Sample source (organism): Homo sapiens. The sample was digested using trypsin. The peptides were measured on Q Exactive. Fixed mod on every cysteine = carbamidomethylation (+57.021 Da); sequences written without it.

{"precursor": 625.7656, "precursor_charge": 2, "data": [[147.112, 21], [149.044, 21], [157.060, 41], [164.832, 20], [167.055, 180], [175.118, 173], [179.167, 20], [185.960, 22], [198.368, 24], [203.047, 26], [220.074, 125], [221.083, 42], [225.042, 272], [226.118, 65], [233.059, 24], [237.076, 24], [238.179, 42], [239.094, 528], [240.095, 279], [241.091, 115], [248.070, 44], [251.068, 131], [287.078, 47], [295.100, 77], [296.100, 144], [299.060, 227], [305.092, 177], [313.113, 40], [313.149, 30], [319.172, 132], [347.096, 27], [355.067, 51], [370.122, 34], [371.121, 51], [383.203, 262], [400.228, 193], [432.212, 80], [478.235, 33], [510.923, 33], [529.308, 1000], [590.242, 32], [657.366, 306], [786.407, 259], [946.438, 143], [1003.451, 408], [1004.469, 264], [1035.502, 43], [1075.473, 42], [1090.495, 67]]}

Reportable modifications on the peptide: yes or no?
No reportable modification.

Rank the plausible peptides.
CSGCEQPLGSR (confident, 99%)

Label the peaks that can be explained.
175.118: y1; 319.172: y3; 529.308: y5; 657.366: y6; 786.407: y7; 946.438: y8; 1003.451: y9; 1090.495: y10; 248.070: b2; 305.092: b3; 287.078: b3-H2O; 220.074: a2; 226.118: int QP

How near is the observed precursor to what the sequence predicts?
Expected m/z 625.7663; deviation -1.0 ppm.

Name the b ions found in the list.
b2 and b3.

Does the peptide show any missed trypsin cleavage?
Count: 0.